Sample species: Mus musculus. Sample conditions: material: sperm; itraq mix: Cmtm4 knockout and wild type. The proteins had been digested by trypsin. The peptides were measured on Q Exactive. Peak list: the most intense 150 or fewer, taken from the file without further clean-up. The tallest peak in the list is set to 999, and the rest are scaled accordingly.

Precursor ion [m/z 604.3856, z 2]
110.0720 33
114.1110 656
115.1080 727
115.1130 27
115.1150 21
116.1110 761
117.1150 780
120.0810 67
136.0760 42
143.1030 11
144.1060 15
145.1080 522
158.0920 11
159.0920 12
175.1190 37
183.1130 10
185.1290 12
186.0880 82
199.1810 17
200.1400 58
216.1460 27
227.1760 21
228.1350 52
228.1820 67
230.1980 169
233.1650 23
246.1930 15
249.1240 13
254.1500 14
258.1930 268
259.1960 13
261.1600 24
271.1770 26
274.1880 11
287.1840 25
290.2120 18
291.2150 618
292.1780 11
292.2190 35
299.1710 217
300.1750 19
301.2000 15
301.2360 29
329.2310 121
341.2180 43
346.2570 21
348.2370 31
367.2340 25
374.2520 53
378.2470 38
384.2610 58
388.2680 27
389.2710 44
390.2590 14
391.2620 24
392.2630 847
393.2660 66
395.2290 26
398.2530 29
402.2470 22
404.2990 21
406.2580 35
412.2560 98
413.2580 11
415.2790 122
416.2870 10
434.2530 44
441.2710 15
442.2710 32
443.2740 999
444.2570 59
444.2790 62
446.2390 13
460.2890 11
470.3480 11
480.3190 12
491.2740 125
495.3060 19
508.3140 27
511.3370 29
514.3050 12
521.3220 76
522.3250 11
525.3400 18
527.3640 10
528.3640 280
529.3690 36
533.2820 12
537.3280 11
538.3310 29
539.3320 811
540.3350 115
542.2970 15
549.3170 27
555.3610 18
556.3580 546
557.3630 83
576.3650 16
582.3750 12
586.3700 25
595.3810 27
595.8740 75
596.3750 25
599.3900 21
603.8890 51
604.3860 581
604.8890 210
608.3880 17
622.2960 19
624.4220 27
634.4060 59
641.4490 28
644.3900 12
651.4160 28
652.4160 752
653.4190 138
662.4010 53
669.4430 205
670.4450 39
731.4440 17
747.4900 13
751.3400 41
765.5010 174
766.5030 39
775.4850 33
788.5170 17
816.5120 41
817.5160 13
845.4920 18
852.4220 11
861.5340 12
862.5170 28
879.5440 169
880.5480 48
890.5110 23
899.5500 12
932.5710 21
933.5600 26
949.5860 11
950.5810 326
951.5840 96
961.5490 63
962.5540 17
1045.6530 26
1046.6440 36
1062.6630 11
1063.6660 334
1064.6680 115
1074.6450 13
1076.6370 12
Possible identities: {"[iTRAQ4plex]-LANILFTK[iTRAQ4plex]": "99%"}
Error: -1.1 ppm; Intensity explained: 84%; Bonds covered: 7 of 7; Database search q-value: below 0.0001; Order not shown by the fragments: none
Peak identities: 114.11 reporter ion, 115.11 reporter ion, 115.11 reporter ion, 115.12 reporter ion, 116.11 reporter ion, 117.12 reporter ion, 120.08 imm F, 145.11 tag ion, 158.09 int AN-CO, 186.09 int AN, 199.18 int IL-CO, 200.14 int NI-CO, 227.18 int IL, 228.14 int NI, 230.20 a1, 233.17 int LF-CO, 249.12 int FT, 258.19 b1, 259.20 b1 iso1, 261.16 int LF, 274.19 y1-NH3, 291.22 y1, 292.22 y1 iso1, 299.17 int ANI, 300.18 int ANI iso1, 301.24 a2, 329.23 b2, 341.22 int NIL, 374.25 y2-H2O, 392.26 y2, 393.27 y2 iso1, 412.26 int ANIL, 413.26 int ANIL iso1, 415.28 a3, 443.27 b3, 444.28 b3 iso1, 521.32 y3-H2O, 522.33 y3-H2O iso1, 528.36 a4, 529.37 a4 iso1, 539.33 y3, 540.34 y3 iso1, 556.36 b4, 557.36 b4 iso1, 595.38 parent-H2O++, 595.87 parent-NH3++, 596.38 parent-NH3++ iso1, 604.39 parent++, 604.89 parent++ iso1, 634.41 y4-H2O, 641.45 a5, 652.42 y4, 653.42 y4 iso1, 669.44 b5, 670.45 b5 iso1, 747.49 y5-H2O, 765.50 y5, 766.50 y5 iso1, 788.52 a6, 816.51 b6, 817.52 b6 iso1, 861.53 y6-H2O, 862.52 y6-NH3, 879.54 y6, 880.55 y6 iso1, 899.55 b7-H2O, 932.57 y7-H2O, 933.56 y7-NH3, 950.58 y7, 951.58 y7 iso1